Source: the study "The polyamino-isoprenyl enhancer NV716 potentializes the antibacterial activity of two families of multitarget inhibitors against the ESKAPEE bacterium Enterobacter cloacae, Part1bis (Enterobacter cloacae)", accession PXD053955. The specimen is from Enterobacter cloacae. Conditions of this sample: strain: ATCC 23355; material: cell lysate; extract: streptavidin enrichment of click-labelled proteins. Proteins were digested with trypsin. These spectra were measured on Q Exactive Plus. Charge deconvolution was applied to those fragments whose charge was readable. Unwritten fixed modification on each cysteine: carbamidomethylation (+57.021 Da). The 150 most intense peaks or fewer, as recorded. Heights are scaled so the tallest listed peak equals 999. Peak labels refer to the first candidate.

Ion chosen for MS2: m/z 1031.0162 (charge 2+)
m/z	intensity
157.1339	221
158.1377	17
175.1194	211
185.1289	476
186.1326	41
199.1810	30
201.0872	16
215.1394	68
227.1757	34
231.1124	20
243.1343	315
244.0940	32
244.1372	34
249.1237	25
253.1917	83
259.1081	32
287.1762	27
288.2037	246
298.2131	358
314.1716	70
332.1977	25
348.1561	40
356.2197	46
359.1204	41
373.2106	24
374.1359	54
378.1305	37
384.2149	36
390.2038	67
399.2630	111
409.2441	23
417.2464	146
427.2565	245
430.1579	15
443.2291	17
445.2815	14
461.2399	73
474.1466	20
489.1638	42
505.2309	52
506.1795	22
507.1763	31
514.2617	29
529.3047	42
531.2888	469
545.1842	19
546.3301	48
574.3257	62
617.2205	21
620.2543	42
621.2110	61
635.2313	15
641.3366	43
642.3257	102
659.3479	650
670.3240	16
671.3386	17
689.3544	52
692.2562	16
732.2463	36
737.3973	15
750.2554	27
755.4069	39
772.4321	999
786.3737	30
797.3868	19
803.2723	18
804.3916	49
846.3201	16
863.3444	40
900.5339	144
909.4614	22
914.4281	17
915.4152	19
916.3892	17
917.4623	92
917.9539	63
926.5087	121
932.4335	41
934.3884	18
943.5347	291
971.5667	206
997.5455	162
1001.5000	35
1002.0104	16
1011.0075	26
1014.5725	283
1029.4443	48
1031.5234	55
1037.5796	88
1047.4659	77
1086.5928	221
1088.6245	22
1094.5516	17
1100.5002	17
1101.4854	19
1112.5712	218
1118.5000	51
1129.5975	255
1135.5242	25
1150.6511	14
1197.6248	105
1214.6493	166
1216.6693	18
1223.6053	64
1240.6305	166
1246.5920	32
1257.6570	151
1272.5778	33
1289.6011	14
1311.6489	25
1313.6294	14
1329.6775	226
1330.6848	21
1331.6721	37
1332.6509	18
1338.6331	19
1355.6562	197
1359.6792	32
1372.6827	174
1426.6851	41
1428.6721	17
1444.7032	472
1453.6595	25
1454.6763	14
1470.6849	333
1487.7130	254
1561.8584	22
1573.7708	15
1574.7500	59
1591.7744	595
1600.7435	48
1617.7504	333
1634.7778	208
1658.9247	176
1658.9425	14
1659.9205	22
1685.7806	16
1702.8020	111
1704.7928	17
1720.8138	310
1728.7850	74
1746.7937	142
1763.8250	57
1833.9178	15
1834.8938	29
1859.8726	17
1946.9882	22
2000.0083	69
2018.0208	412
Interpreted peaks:
175.1194,y1
288.2037,y2
417.2464,y3
531.2888,y4
659.3479,y5
772.4321,y6
943.5347,y7
1014.5725,y8
1129.5975,y9
1257.6570,y10
1372.6827,y11
1487.7130,y12
1634.7778,y13
1763.8250,y14
185.1289,b2
298.2131,b3
427.2565,b4
574.3257,b5
689.3544,b6
932.4335,b8
1047.4659,b9
1118.5000,b10
1289.6011,b11
514.2617,y4-17
641.3366,y5-18
642.3257,y5-17
755.4069,y6-17
926.5087,y7-17
997.5455,y8-17
1112.5712,y9-17
1240.6305,y10-17
1355.6562,y11-17
1470.6849,y12-17
1617.7504,y13-17
1746.7937,y14-17
1859.8726,y15-17
409.2441,b4-18
671.3386,b6-18
786.3737,b7-18
914.4281,b8-18
915.4152,b8-17
1100.5002,b10-18
1101.4854,b10-17
1272.5778,b11-17
157.1339,a2
399.2630,a4
546.3301,a5
199.1810,LL-28 internal
215.1394,LE-28 internal
227.1757,LL internal
243.1343,LE internal
244.0940,DQ internal
356.2197,LLE internal
359.1204,DDQ internal
378.1305,FDD internal
390.2038,LEF internal
430.1579,DQDA internal
474.1466,DDQD internal
505.2309,LEFD internal
507.1763,EFDD internal
158.1377,a2 M+1
186.1326,b2 M+1
244.1372,LE internal M+1
Candidate: ALLEFDDQDAK[Carbamyl]LQNEIR (90%)
Mods: carbamylation on K11; Formula: C88H141N25O32; Precursor error: +0.2 ppm; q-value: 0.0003; Neutral mass: 2060.018 Da